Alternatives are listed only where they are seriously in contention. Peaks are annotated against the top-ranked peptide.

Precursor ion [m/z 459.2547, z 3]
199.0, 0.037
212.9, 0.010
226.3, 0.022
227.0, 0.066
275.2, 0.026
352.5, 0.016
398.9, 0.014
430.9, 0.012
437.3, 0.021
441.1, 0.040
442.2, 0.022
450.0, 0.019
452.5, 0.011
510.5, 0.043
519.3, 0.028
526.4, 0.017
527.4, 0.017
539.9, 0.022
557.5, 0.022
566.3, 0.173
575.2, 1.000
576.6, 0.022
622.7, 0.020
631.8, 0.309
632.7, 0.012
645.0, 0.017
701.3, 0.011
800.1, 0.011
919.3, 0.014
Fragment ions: y2 = 275.2 | y4 = 519.3 | y10++ = 575.2 | y11++ = 631.8 | b2 = 227.0 | y10-H2O++ = 566.3 | y11-H2O++ = 622.7
Candidates:
1) ILETPFVGEDKK | 99%
Molecular formula: C63H102N14O20 | Monoisotopic mass: 1374.7395 Da | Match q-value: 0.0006 | Measured neutral mass: 1374.742 Da

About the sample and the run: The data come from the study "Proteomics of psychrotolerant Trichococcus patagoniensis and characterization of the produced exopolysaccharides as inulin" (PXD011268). organism=Trichococcus patagoniensis. Sample details: strain: DSM 18806T; material: cells; treatment: growth at 0 °C; extract: French press lysate, in-gel tryptic digest; fraction: gel slice c. Proteins were subjected to digestion with trypsin. Spectra from LTQ Orbitrap, fragmentation method CID. MS2 resolution: low (0.5 m/z tolerance).